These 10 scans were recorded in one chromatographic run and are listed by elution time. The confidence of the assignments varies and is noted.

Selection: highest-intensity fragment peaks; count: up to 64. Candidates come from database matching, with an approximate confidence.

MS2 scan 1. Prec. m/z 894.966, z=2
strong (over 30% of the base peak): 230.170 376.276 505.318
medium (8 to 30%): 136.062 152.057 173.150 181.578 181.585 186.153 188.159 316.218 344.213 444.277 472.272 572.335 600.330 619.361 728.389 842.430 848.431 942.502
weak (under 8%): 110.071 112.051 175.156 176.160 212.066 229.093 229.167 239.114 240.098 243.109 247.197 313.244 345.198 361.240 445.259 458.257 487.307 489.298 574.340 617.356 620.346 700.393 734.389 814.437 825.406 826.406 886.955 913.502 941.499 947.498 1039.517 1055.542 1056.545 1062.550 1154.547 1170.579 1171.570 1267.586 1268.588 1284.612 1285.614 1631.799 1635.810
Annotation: 376.276 [y1 +K[+229.1629]], 505.318 [y2 +E], 620.346 [y3 +N[+0.9840]], 734.389 [y4 +N], 848.431 [y5 +N], 947.498 [y6 +V], 344.213 [b1 +[+229.1629]-N], 472.272 [b2 +Q], 600.330 [b3 +Q], 728.389 [b4 +Q], 842.430 [b5 +N], 941.499 [b6 +V], 1055.542 [b7 +N], 1284.612 [b9 +NN[+0.9840]], 487.307 [y2-H2O], 825.406 [b5-NH3], 1267.586 [b9-NH3], 316.218 [a1], 444.277 [a2], 572.335 [a3], 700.393 [a4], 814.437 [a5], 913.502 [a6], 229.093 [internal NN], 243.109 [internal QN], 230.170 [intact tag], 1268.588 [b9-NH3 isotope]
Proposed peptides:
- [+229.1629]-NQQQNVNNN[+0.9840]EK[+229.1629] (65%)
- [+229.1629]-NQQQNVNN[+0.9840]NEK[+229.1629] (35%)
The doubt is over which residue is modified.
Species: Plasmodium falciparum; Neutral mass: 1787.917 Da

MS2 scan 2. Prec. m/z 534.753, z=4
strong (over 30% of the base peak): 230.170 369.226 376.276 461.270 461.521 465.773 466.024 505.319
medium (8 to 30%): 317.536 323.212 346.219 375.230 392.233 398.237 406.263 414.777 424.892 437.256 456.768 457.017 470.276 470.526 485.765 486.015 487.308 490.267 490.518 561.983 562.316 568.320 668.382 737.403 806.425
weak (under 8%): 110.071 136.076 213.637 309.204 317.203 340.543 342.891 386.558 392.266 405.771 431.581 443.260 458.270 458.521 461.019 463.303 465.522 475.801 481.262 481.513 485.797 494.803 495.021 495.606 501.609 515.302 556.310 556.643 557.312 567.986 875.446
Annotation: 376.276 [y1 +K[+229.1629]], 505.319 [y2 +E], 668.382 [y3 +Y], 317.203 [b1 +[+229.1629]-S], 406.263 [b3^2 +HK[+229.1629]], 323.212 [b4^3 +R], 487.308 [y2-H2O], 737.403 [y4-H3PO4], 475.801 [b4-NH3^2], 110.071 [imm H], 136.076 [imm Y], 230.170 [intact tag]
Proposed peptides:
- [+229.1629]-SHK[+229.1629]RS[+79.9663]S[+79.9663]S[+79.9663]YEK[+229.1629] (90%)
Species: Plasmodium falciparum; Neutral mass: 2134.983 Da

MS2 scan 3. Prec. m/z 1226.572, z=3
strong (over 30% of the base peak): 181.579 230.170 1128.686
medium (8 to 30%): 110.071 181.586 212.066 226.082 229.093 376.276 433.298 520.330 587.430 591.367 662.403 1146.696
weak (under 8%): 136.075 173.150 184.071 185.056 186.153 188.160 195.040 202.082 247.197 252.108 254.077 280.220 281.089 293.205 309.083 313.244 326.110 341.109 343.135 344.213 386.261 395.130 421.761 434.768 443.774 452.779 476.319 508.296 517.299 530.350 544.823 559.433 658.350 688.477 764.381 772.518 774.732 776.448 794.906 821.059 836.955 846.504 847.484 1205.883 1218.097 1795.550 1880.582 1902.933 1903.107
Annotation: 376.276 [y1 +K[+229.1629]], 433.298 [y2 +G], 520.330 [y3 +S], 591.367 [y4 +A], 662.403 [y5 +A], 776.448 [y6 +N], 847.484 [y7 +A], 587.430 [b1 +[+229.1629]-K[+229.1629]], 688.477 [b2 +T], 452.779 [b4^2 +TD], 517.299 [b5^2 +E], 386.261 [b3-H2O^2], 443.774 [b4-H2O^2], 508.296 [b5-H2O^2], 559.433 [a1], 343.135 [internal NNN], 230.170 [intact tag]
Proposed peptides:
- [+229.1629]-K[+229.1629]TTDETENNNVENNEANGDS[+79.9663]NANAASGK[+229.1629] via the M+2 peak (55%)
- [+229.1629]-K[+229.1629]TT[+79.9663]DETENNNVENNEANGDSNANAASGK[+229.1629] via the M+2 peak (25%)
The doubt is over which residue is modified.
Neutral mass: 3676.694 Da (M+2 peak)

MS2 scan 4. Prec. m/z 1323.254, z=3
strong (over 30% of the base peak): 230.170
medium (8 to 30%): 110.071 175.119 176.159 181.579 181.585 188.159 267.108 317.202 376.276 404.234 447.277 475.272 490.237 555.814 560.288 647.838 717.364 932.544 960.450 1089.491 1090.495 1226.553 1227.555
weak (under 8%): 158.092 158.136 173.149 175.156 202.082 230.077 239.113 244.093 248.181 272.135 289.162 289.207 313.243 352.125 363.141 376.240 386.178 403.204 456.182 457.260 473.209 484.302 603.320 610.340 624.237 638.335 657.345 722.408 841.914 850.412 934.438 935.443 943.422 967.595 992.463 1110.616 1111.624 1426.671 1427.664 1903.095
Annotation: 175.119 [y1 +R], 289.162 [y2 +N], 403.204 [y3 +N], 490.237 [y4 +S], 603.320 [y5 +I], 717.364 [y6 +N], 960.450 [y8 +NE], 1089.491 [y9 +E], 1226.553 [y10 +H], 1426.671 [y12 +SI], 317.202 [b1 +[+229.1629]-S], 404.234 [b2 +S], 475.272 [b3 +A], 638.335 [b4 +Y], 1110.616 [b6 +K[+229.1629]D], 555.814 [b6^2], 158.092 [y1-NH3], 272.135 [y2-NH3], 386.178 [y3-NH3], 473.209 [y4-NH3], 943.422 [y8-NH3], 457.260 [b3-H2O], 647.838 [b8-H3PO4^2], 934.438 [b14-H3PO4^2], 289.207 [a1], 376.240 [a2], 447.277 [a3], 610.340 [a4], 202.082 [internal NS], 230.077 [internal ND], 239.113 [internal HE-CO], 244.093 [internal EN], 267.108 [internal HE], 110.071 [imm H], 230.170 [intact tag], 1090.495 [y9 isotope], 1111.624 [b6 isotope], 1227.555 [y10 isotope], 1427.664 [y12 isotope]
Proposed peptides:
- [+229.1629]-SSAYK[+229.1629]DS[+79.9663]DTGNDADNM[+15.9949]NSLSIHENENISNNR via the M+1 peak (70%)
- [+229.1629]-SSAYK[+229.1629]DSDTGNDADNM[+15.9949]NS[+79.9663]LSIHENENISNNR via the M+1 peak (20%)
The doubt is over which residue is modified.
Species: Plasmodium falciparum; Neutral mass: 3966.740 Da (M+1 peak)

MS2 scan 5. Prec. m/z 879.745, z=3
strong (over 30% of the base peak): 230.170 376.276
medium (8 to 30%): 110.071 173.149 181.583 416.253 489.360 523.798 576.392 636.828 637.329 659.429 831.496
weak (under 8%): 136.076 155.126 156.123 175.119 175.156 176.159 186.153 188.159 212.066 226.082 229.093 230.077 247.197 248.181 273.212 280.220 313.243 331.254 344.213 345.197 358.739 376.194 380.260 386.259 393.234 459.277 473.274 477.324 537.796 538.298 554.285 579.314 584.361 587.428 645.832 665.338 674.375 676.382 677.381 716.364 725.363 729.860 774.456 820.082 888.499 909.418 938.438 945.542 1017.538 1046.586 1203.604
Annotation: 376.276 [y1 +K[+229.1629]], 489.360 [y2 +L], 576.392 [y3 +S], 587.428 [b1 +[+229.1629]-K[+229.1629]], 358.739 [b2^2 +E], 831.496 [b3 +D], 416.253 [b3^2], 945.542 [b4 +N], 473.274 [b4^2], 537.796 [b5^2 +E], 659.429 [y4-CH4SO], 774.456 [y5-CH4SO], 888.499 [y6-CH4SO], 1017.538 [y7-CH4SO], 1203.604 [y9-CH4SO], 579.314 [b6-H3PO4^2], 636.828 [b7-H3PO4^2], 665.338 [b8-H3PO4^2], 729.860 [b9-H3PO4^2], 230.170 [intact tag], 538.298 [b5^2 isotope], 637.329 [b7-H3PO4^2 isotope]
Proposed peptides:
- [+229.1629]-K[+229.1629]EDNET[+79.9663]N[+0.9840]GEENDM[+15.9949]SLK[+229.1629] (90%)
Species: Plasmodium falciparum; Neutral mass: 2636.213 Da

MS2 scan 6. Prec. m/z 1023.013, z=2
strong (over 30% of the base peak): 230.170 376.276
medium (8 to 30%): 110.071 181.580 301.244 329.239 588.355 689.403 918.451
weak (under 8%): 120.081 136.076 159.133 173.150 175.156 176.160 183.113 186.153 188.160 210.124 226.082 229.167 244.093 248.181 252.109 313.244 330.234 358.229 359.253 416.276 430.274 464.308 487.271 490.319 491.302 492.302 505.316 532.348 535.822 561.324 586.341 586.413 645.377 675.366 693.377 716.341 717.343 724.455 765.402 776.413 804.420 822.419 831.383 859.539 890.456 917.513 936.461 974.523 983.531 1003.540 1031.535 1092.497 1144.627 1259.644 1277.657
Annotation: 376.276 [y1 +K[+229.1629]], 490.319 [y2 +N], 329.239 [b1 +[+229.1629]-V], 492.302 [b2 +Y], 693.377 [b4 +SN], 822.419 [b5 +E], 936.461 [b6 +N], 1277.657 [b9 +IID], 359.253 [y1-NH3], 561.324 [b3-H2O], 675.366 [b4-H2O], 918.451 [b6-H2O], 1031.535 [b7-H2O], 1144.627 [b8-H2O], 1259.644 [b9-H2O], 301.244 [a1], 464.308 [a2], 136.076 [imm Y], 230.170 [intact tag]
Proposed peptides:
- [+229.1629]-VYSNENIIDT[+79.9663]PNK[+229.1629] (25%)
- [+229.1629]-QENDNFNISS[+79.9663]PLK[+229.1629] via the M+1 peak (20%)
- [+229.1629]-QENDNFNIS[+79.9663]SPLK[+229.1629] via the M+1 peak (15%)
Neutral mass: 2044.011 Da

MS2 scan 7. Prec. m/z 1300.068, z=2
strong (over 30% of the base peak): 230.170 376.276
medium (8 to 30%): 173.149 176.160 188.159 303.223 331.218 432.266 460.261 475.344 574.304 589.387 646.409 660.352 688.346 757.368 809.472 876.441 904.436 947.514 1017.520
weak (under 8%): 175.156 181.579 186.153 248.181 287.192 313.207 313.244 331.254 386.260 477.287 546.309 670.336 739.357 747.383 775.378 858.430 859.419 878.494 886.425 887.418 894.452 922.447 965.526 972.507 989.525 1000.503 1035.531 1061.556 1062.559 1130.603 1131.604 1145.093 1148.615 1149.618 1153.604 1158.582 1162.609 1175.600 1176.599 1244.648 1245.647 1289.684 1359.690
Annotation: 376.276 [y1 +K[+229.1629]], 475.344 [y2 +V], 589.387 [y3 +N], 646.409 [y4 +G], 809.472 [y5 +Y], 331.218 [b1 +[+229.1629]-T], 460.261 [b2 +E], 574.304 [b3 +N], 688.346 [b4 +N], 878.494 [y6-H3PO4], 670.336 [b4-H2O], 757.368 [b5-H3PO4], 904.436 [b6-H3PO4], 1017.520 [b7-H3PO4], 1130.603 [b8-H3PO4], 1244.648 [b9-H3PO4], 303.223 [a1], 432.266 [a2], 546.309 [a3], 660.352 [a4], 230.170 [intact tag], 1131.604 [b8-H3PO4 isotope], 1245.647 [b9-H3PO4 isotope]
Proposed peptides:
- [+229.1629]-TENNS[+79.9663]FLLNNS[+79.9663]S[+79.9663]YGNVK[+229.1629] (60%)
- [+229.1629]-TENNSFLLNNS[+79.9663]S[+79.9663]Y[+79.9663]GNVK[+229.1629] (35%)
The doubt is over which residue is modified.
Species: Plasmodium falciparum; Neutral mass: 2598.121 Da

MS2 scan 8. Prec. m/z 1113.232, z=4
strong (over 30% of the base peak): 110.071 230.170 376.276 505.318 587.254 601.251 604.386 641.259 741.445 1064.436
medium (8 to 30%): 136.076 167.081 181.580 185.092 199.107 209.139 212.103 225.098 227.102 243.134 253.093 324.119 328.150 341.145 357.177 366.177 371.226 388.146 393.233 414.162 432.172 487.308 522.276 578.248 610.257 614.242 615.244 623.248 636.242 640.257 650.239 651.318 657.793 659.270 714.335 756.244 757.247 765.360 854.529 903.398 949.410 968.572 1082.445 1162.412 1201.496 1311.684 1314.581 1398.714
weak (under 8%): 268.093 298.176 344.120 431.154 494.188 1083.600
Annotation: 376.276 [y1 +K[+229.1629]], 505.318 [y2 +E], 604.386 [y3 +V], 741.445 [y4 +H], 371.226 [y4^2], 854.529 [y5 +I], 968.572 [y6 +N], 1083.600 [y7 +D], 1311.684 [y9 +NN], 1398.714 [y10 +S], 393.233 [b1 +[+229.1629]-Y], 522.276 [b2 +E], 651.318 [b3 +E], 765.360 [b4 +N], 1162.412 [b7 +S[+79.9663]DD], 650.239 [b8^2 +H], 487.308 [y2-H2O], 949.410 [b6-H3PO4], 1064.436 [b7-H3PO4], 1201.496 [b8-H3PO4], 601.251 [b8-H3PO4^2], 1314.581 [b9-H3PO4], 657.793 [b9-H3PO4^2], 714.335 [b10-H3PO4^2], 167.081 [internal PS-H2O], 185.092 [internal PS], 225.098 [internal DH-CO], 253.093 [internal DH], 298.176 [internal PSI], 344.120 [internal NND], 366.177 [internal DHI], 431.154 [internal SNND], 110.071 [imm H], 136.076 [imm Y], 230.170 [intact tag]
Proposed peptides:
- [+229.1629]-YEENS[+79.9663]DDHIIFDDLS[+79.9663]EYS[+79.9663]PSIISNNDNIHVEK[+229.1629] (30%)
- [+229.1629]-YEENS[+79.9663]DDHIIFDDLSEYS[+79.9663]PS[+79.9663]IISNNDNIHVEK[+229.1629] (30%)
- [+229.1629]-YEENS[+79.9663]DDHIIFDDLSEY[+79.9663]S[+79.9663]PSIISNNDNIHVEK[+229.1629] (15%)
- [+229.1629]-YEENS[+79.9663]DDHIIFDDLS[+79.9663]EYSPS[+79.9663]IISNNDNIHVEK[+229.1629] (10%)
The doubt is over which residue is modified.
Species: Plasmodium falciparum; Neutral mass: 4448.899 Da

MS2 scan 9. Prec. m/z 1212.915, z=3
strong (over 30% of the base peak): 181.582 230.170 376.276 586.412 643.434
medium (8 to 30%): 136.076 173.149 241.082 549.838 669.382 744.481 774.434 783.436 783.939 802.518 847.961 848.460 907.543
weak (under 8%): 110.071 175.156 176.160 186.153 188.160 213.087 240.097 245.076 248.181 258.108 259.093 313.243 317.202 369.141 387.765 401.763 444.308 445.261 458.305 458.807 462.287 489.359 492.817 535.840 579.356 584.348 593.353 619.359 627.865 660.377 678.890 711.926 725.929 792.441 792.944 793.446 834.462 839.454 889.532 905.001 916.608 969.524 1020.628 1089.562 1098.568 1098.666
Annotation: 376.276 [y1 +K[+229.1629]], 489.359 [y2 +L], 586.412 [y3 +P], 643.434 [y4 +G], 744.481 [y5 +T], 907.543 [y6 +Y], 1020.628 [y7 +L], 317.202 [b1 +[+229.1629]-S], 445.261 [b2 +Q], 802.518 [b3 +K[+229.1629]], 401.763 [b3^2], 458.305 [b4^2 +I], 889.532 [y6-H2O], 492.817 [b5-H3PO4^2], 1098.666 [b6-H3PO4], 549.838 [b6-H3PO4^2], 593.353 [b7-H3PO4^2], 136.076 [imm Y], 230.170 [intact tag]
Proposed peptides:
- [+229.1629]-SQK[+229.1629]IS[+79.9663]NSS[+79.9663]T[+79.9663]IDEIEEEQLYTGPLK[+229.1629] (80%)
- [+229.1629]-SQK[+229.1629]IS[+79.9663]NS[+79.9663]S[+79.9663]TIDEIEEEQLYTGPLK[+229.1629] (10%)
- [+229.1629]-SQK[+229.1629]IS[+79.9663]NS[+79.9663]ST[+79.9663]IDEIEEEQLYTGPLK[+229.1629] (5%)
The doubt is over which residue is modified.
Species: Plasmodium falciparum; Neutral mass: 3635.723 Da

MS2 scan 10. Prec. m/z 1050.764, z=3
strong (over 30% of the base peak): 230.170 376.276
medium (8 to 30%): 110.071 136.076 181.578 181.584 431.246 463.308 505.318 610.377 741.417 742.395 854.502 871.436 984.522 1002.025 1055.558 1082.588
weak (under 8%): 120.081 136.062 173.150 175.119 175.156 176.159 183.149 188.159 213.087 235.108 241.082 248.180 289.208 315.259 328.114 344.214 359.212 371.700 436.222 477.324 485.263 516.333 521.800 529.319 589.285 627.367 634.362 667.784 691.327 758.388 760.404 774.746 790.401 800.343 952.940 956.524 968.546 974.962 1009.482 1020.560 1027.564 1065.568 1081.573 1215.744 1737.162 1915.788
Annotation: 376.276 [y1 +K[+229.1629]], 463.308 [y2 +S], 610.377 [y3 +F], 741.417 [y4 +M], 854.502 [y5 +I], 968.546 [y6 +N], 1082.588 [y7 +N], 431.246 [b2 +[+229.1629]-SN], 1065.568 [y7-NH3], 627.367 [b4-H3PO4], 742.395 [b5-H3PO4], 871.436 [b6-H3PO4], 984.522 [b7-H3PO4], 1055.558 [b8-H3PO4], 289.208 [a1], 516.333 [a3], 235.108 [internal AY], 110.071 [imm H], 120.081 [imm F], 136.076 [imm Y], 230.170 [intact tag]
Proposed peptides:
- [+229.1629]-SNIT[+79.9663]DEIAYS[+79.9663]NS[+79.9663]S[+79.9663]HNNIMFSK[+229.1629] (30%)
- [+229.1629]-SNIT[+79.9663]DEIAY[+79.9663]S[+79.9663]NS[+79.9663]SHNNIMFSK[+229.1629] (20%)
- [+229.1629]-SNIT[+79.9663]DEIAY[+79.9663]S[+79.9663]NSS[+79.9663]HNNIMFSK[+229.1629] (20%)
- [+229.1629]-SNIT[+79.9663]DEIAY[+79.9663]SNS[+79.9663]S[+79.9663]HNNIMFSK[+229.1629] (20%)
The doubt is over which residue is modified.
Species: Plasmodium falciparum; Neutral mass: 3149.270 Da

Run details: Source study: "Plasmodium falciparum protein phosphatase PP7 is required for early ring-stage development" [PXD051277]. Sample origin: Plasmodium falciparum 3D7. The study examines the role of the calcium-dependent phosphatase PP7 in asexual blood-stage Plasmodium falciparum using a rapamycin-inducible DiCre gene disruption line. Schizonts from vehicle (DMSO) and rapamycin-treated PP7-HA:loxP parasites (five replicates each) were pooled into one TMT10plex set for phosphoproteomics, so each run mixes both conditions. Sample conditions: strain: 3D7 DiCre PP7-HA:loxP; material: schizonts (saponin-lysed parasite pellet); medium: RPMI 1640 with Albumax II in human erythrocytes; extract: SMOAC phosphopeptide enrichment, basic reversed-phase fractionation; tmt channels: vehicle (DMSO) vs rapamycin-induced PP7 disruption, 5 each; fraction: fraction 4. Cleaved with trypsin. Fragment spectra were generated by HCD and measured on Orbitrap Eclipse.